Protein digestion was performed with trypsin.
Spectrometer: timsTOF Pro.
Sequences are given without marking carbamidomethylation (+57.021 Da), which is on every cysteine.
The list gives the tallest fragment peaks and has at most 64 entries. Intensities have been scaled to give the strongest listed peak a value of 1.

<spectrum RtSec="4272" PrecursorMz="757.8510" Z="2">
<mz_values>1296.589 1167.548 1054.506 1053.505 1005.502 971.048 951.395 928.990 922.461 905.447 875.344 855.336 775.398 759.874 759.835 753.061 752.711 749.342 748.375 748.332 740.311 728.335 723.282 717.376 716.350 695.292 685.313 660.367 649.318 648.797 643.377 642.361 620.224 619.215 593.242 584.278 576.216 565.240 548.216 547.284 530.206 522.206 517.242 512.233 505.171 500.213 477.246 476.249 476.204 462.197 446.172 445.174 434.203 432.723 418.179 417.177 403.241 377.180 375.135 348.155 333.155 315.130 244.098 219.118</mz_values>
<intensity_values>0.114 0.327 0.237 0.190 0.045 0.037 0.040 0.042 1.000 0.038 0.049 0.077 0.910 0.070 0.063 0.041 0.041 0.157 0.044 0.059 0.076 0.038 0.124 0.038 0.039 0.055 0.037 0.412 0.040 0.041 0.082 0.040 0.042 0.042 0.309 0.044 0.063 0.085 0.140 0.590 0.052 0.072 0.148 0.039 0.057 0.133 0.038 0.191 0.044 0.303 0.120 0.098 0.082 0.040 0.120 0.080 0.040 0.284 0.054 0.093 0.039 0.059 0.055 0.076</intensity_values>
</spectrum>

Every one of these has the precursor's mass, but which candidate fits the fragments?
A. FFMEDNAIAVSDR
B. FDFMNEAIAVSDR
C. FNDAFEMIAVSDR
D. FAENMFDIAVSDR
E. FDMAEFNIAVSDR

Answer: D
Count of matched b and y ions: 5 for A, 5 for B, 5 for C, 16 for D and 5 for E.

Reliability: 99%
Fragment ions: 377.180 y3, 476.249 y4, 547.284 y5, 660.367 y6, 775.398 y7, 922.461 y8, 1053.505 y9, 1167.548 y10, 584.278 y10²⁺, 1296.589 y11, 648.797 y11²⁺, 348.155 b3, 462.197 b4, 593.242 b5, 740.311 b6, 855.336 b7, 642.361 y6-H2O, 905.447 y8-NH3, 445.174 b4-NH3, 576.216 b5-NH3, 723.282 b6-NH3, 951.395 b8-NH3, 434.203 a4, 749.342 precursor-NH3²⁺, 315.130 internal-AEN, 375.135 internal-ENM, 446.172 internal-AENM, 522.206 internal-ENMF, 1054.506 y9 isotope